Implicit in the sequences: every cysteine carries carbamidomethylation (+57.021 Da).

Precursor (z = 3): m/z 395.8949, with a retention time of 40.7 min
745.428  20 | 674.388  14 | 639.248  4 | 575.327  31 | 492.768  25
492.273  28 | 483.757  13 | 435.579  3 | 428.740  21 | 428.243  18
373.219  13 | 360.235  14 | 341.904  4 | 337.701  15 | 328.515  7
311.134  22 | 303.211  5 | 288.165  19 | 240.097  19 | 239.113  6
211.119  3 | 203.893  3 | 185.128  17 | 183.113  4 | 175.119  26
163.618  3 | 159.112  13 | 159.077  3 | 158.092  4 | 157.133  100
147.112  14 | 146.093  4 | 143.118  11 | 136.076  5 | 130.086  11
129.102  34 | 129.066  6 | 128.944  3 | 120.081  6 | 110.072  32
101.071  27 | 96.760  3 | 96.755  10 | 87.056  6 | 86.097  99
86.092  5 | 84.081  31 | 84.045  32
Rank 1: ALQQAVSQGKR
Probability: 0.99
Formula: C49H88N18O16 | Monoisotopic mass: 1184.6626 Da | Precursor error: +0.3 ppm | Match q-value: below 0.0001 | Measured neutral mass: 1184.663 Da | Residues whose order the peaks leave open: A1-L2, S7-Q8
Fragment assignments:
* 157.133 = a2
* 86.097 = imm(L/I)
* 84.045 = imm(Q-NH3)
* 84.081 = imm(K-NH3)
* 575.327 = y5
* 492.273 = y9-H2O²⁺
* 101.071 = imm(Q)
* 175.119 = y1
* 492.768 = y9-NH3²⁺
* 428.740 = y8-NH3²⁺
* 745.428 = y7
* 288.165 = y5²⁺
* 428.243 = y8-H2O²⁺
* 185.128 = b2
* 337.701 = y6²⁺
* 674.388 = y6
* 360.235 = y3
* 373.219 = y7²⁺
* 303.211 = y2
* 158.092 = y1-NH3

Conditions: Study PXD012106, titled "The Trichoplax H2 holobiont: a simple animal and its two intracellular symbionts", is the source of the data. Species: Trichoplax sp. H2. Sample details: material: whole animals. The digest was prepared with trypsin. MS/MS on Q Exactive, fragmentation by HCD.